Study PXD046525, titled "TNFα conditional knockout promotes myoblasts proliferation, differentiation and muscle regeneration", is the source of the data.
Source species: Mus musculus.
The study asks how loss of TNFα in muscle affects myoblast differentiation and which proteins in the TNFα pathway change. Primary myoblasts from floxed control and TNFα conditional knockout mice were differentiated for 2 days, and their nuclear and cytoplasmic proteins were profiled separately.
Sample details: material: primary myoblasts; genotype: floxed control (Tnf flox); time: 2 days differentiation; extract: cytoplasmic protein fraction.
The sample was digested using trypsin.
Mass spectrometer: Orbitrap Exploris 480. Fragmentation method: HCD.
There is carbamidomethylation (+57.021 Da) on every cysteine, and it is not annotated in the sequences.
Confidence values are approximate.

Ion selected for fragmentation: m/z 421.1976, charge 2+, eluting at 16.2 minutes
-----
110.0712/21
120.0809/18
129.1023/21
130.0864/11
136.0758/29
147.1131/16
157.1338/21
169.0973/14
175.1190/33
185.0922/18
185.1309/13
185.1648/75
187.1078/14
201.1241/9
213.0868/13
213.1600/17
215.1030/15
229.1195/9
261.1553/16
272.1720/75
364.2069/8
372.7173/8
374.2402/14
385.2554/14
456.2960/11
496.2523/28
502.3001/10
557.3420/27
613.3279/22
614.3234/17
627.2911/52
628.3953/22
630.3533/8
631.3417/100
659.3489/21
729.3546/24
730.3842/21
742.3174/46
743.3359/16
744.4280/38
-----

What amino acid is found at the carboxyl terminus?
R, that is, arginine.

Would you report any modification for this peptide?
None.

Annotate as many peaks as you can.
175.1190 = y1 +R | 496.2523 = y4 +SYA | 627.2911 = y5 +M | 742.3174 = y6 +D | 215.1030 = b2 +VD | 187.1078 = a2 | 136.0758 = Y immonium

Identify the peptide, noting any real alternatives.
VDMSYAR
Certainty: probable, 95%
Alternative assignments: none

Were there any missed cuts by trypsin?
It has none.

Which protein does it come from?
Prostaglandin reductase-3 (Ptgr3, Q8BGC4), residues 13 to 19.

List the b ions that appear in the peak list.
b2.